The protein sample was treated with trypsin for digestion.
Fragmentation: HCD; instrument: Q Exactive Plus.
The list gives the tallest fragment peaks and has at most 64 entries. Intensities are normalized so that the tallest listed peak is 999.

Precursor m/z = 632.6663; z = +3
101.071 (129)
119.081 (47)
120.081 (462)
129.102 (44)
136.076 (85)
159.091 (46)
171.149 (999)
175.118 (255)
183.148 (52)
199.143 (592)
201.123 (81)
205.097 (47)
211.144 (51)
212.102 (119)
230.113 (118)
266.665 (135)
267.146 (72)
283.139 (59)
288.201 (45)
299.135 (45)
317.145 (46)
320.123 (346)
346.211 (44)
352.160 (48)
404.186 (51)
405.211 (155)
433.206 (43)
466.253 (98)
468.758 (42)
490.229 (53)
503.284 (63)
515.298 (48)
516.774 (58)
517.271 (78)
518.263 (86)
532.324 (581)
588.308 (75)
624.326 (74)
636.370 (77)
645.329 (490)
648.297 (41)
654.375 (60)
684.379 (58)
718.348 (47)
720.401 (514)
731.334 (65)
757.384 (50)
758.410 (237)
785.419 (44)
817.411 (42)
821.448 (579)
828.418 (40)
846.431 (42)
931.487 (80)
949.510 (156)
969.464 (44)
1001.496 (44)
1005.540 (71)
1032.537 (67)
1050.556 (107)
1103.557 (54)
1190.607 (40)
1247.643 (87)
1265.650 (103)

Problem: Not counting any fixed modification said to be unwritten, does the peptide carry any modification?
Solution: No, there is none to report.

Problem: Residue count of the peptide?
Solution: Its length is 18 residues.

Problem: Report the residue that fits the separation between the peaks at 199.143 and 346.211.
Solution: The residue mass of phenylalanine (F) is 147.068, which matches the gap of 147.068.

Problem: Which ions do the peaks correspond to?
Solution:
ion	m/z
y1	175.118
y2	288.201
y4	532.324
y4++	266.665
y6	720.401
y7	821.448
y8	949.510
y9	1050.556
y12	1265.650
b2	199.143
b3	346.211
b5	518.263
b9	846.431
y4-NH3	515.298
y8-H2O	931.487
y8-H2O++	466.253
y9-H2O	1032.537
y9-H2O++	516.774
y9-NH3++	517.271
y11-H2O	1190.607
y12-H2O	1247.643
y12-H2O++	624.326
b8-H2O	757.384
b9-H2O	828.418
a2	171.149
internal FG	205.097
internal TQ-H2O	212.102
internal TQ	230.113
internal QTS-H2O	299.135
internal QTS	317.145
internal FGD	320.123
internal FGDI	433.206
immonium Q	101.071
immonium F	120.081

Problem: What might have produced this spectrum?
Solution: VVFGDIGSATQTSTPFLR - 0.99

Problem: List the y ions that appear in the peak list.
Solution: y1, y2, y4, y6, y7, y8, y9 and y12.